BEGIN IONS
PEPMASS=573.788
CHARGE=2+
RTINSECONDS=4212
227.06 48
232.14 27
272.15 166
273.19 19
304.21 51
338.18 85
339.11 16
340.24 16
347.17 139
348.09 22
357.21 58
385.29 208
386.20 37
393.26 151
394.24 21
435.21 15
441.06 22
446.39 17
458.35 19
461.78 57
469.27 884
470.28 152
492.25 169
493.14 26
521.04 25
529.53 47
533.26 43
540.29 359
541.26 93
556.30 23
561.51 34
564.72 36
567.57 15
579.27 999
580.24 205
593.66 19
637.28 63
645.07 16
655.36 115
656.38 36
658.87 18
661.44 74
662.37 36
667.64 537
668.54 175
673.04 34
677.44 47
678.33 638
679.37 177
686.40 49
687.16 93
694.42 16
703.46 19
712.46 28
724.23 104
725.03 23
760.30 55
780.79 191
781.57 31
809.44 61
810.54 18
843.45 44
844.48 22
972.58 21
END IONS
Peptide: [-17.0265]-QLLMVSGMER
P(correct): 0.99
Theoretical neutral mass: 1145.5573 Da
From protein: Aspartate--tRNA(Asp/Asn) ligase (aspS, U1FEL5)
Organism: Cutibacterium granulosum
Precursor neutral mass: 1145.561 Da
Stretches of unproven order: Q1-L2
Marked peaks: 304.21 [y2]; 338.18 [b3]; 435.21 [y3]; 461.78 [y8^2+]; 469.27 [b4]; 470.28 [b4 isotope]; 492.25 [y4]; 493.14 [y4 isotope]; 540.29 [a5]; 579.27 [y5]; 580.24 [y5 isotope]; 637.28 [b6-H2O]; 655.36 [b6]; 656.38 [b6 isotope]; 678.33 [y6]; 679.37 [y6 isotope]; 712.46 [b7]; 809.44 [y7]; 810.54 [y7 isotope]; 843.45 [b8]; 844.48 [b8 isotope]; 972.58 [b9]

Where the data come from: Organism(s): Cutibacterium granulosum DSM 20700. The digesting enzyme was trypsin. Recorded with CID fragmentation (instrument: Orbitrap Fusion Lumos). Fragments were measured at unit resolution, so match them within 0.5 m/z.